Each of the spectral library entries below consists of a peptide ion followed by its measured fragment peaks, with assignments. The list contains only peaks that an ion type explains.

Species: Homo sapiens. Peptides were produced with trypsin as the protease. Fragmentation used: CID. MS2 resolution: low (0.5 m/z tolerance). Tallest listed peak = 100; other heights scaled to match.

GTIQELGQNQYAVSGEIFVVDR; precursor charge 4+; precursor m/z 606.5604
290.14 ... 10 [y2]
318.34 ... 32 [y5++]
374.84 ... 16 [y6++]
389.20 ... 79 [y3]
390.15 ... 9 [y3 iso1]
488.36 ... 72 [y4]
489.39 ... 8 [y4 iso1]
511.52 ... 17 [y9++]
529.29 ... 14 [b5]
535.43 ... 18 [b10++]
560.93 ... 32 [y10++]
587.59 ... 15 [y11-H2O++]
596.59 ... 53 [y11++]
616.95 ... 34 [b11++]
624.39 ... 18 [b6-H2O]
635.42 ... 100 [y5]
636.42 ... 24 [y5 iso1]
642.43 ... 67 [b6]
643.46 ... 21 [b6 iso1]
652.56 ... 23 [b12++]
678.12 ... 49 [y12++]
699.59 ... 11 [b7]
701.83 ... 18 [b13++]
745.35 ... 14 [b14++]
748.46 ... 11 [y6]
827.54 ... 13 [b8]
829.66 ... 13 [b16-H2O++]
838.66 ... 78 [b16++]
895.17 ... 54 [b17++]
934.60 ... 6 [y8]
1021.65 ... 13 [y9]
1069.61 ... 9 [b10]
Confidence in the match: 0.99